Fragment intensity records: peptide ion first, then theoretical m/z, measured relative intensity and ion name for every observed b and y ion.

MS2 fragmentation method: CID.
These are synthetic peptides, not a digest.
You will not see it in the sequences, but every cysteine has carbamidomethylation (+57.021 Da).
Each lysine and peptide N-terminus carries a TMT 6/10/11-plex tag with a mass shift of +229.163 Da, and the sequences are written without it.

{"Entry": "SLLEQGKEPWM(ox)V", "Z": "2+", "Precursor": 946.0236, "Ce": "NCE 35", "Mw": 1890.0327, "data": [[430.29,100,"b2"],[543.37,200,"b3"],[548.25,200,"y4"],[607.88,100,"b7^2+"],[672.41,1000,"b4"],[720.93,200,"b9^2+"],[731.38,300,"y10^2+"],[800.47,700,"b5"],[813.97,700,"b10^2+"],[887.48,500,"b11^2+"],[1091.58,200,"y7"],[1214.75,200,"b7"],[1219.63,100,"y8"],[1343.79,700,"b8"],[1348.68,100,"y9"]]}

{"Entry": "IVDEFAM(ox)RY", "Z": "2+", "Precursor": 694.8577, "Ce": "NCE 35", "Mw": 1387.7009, "data": [[338.18,20,"y2"],[343.25,140,"b1"],[442.32,70,"b2"],[485.22,20,"y3"],[556.25,30,"y4"],[557.35,1000,"b3"],[604.32,220,"b8^2+"],[703.32,80,"y5"],[832.37,510,"y6"],[833.46,360,"b5"],[904.50,100,"b6"],[947.39,60,"y7"],[1046.46,130,"y8"],[1051.53,30,"b7"]]}

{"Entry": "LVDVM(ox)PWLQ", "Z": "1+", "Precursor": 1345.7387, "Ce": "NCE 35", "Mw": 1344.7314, "data": [[442.32,70,"b2"],[543.29,60,"y4"],[557.35,590,"b3"],[656.42,450,"b4"],[690.33,30,"y5"],[803.45,630,"b5"],[900.51,20,"b6"],[1003.49,20,"y8"],[1086.59,290,"b7"],[1199.67,1000,"b8"]]}